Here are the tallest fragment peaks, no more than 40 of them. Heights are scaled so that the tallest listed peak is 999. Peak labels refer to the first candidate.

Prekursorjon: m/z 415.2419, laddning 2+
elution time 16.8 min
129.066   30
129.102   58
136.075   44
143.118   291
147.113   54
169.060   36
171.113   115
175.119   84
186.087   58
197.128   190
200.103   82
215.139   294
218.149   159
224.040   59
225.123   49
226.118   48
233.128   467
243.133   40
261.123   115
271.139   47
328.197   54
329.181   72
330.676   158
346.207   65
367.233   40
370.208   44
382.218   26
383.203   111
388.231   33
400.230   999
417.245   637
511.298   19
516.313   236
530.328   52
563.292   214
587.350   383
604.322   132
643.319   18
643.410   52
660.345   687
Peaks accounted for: 147.113 [y1 +K], 218.149 [y2 +A], 346.207 [y3 +Q], 417.245 [y4 +A], 516.313 [y5 +V], 587.350 [y6 +A], 243.133 [b2 +EL], 129.102 [y1-H2O], 328.197 [y3-H2O], 329.181 [y3-NH3], 225.123 [b2-H2O], 215.139 [a2], 271.139 [internal AQA], 370.208 [internal AVAQ]
Putative IDs: {"ELAVAQAK": "99%"}
Modified residues: none | Elemental formula: C36H64N10O12 | Calculated mass: 828.4705 Da | Precursor mass error: -1.5 ppm | Backbone bonds with an ion: 6 of 7 | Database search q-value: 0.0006 | Residues the ladder does not order: E1-L2

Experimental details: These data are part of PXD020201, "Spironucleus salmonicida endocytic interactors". The material is from Spironucleus salmonicida. Recorded for this sample: extract: native anti-HA co-immunoprecipitation eluate. Digestion was done with trypsin. The mass spectrometer was Orbitrap Fusion Lumos.